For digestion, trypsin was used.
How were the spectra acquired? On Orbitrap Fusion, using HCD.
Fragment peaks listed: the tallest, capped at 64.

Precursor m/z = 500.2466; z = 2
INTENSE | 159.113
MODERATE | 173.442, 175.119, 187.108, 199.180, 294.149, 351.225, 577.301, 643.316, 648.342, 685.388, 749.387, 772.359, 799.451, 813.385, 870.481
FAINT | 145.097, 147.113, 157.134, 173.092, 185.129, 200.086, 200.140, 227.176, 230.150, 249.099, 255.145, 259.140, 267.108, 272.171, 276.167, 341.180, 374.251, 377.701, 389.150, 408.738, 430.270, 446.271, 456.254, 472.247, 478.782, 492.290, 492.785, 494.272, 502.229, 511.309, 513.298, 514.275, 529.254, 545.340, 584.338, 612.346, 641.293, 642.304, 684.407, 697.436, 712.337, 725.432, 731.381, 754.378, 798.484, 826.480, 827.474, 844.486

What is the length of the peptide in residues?
9 residues long.

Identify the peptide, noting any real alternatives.
SVTAM(ox)SLM(ox)K
Certainty: very high, 99%

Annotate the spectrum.
159.113 a2+ | 749.387 y7-CH4SO+ | 187.108 b2+ | 813.385 y7+ | 577.301 y5-CH4SO+ | 294.149 y2+ | 648.342 y6-CH4SO+ | 712.337 y6+ | 147.113 y1+ | 430.270 y4-CH4SO+ | 230.150 y2-CH4SO+ | 341.180 b4-H2O+